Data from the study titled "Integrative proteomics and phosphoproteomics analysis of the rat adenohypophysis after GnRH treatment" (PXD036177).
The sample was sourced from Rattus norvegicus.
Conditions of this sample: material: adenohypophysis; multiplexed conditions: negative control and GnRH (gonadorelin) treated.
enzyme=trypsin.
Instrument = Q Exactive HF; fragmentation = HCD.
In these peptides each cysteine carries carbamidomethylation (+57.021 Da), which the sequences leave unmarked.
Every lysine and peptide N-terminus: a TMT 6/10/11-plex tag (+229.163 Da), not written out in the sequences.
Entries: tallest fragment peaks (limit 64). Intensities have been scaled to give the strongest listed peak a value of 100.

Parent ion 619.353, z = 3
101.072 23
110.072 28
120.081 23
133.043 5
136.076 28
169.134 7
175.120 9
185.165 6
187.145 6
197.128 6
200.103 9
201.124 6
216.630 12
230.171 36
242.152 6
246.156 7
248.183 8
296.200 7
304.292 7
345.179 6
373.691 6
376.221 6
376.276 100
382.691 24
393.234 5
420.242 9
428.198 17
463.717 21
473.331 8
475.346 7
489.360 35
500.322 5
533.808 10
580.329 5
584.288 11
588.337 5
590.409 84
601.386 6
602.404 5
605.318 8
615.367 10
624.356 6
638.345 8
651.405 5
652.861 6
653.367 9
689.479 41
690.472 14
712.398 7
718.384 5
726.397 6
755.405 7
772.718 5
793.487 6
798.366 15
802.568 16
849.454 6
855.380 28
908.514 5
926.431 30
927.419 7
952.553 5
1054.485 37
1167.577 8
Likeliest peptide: YSGTCGAQLVTLK [99%]
Mods: only the fixed ones
Backbone bonds with an ion: 10 of 12
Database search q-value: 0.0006
Species: Rattus norvegicus
Neutral mass: 1855.037 Da
Peak labels:
- 376.28: y1
- 489.36: y2
- 590.41: y3
- 689.48: y4
- 802.57: y5
- 393.23: b1
- 638.35: b4
- 798.37: b5
- 855.38: b6
- 926.43: b7
- 1054.49: b8
- 1167.58: b9
- 200.10: internal-AQ
- 201.12: internal-VT
- 242.15: internal-QL
- 101.07: imm(Q)
- 133.04: imm(C(cam))
- 136.08: imm(Y)
- 230.17: intact tag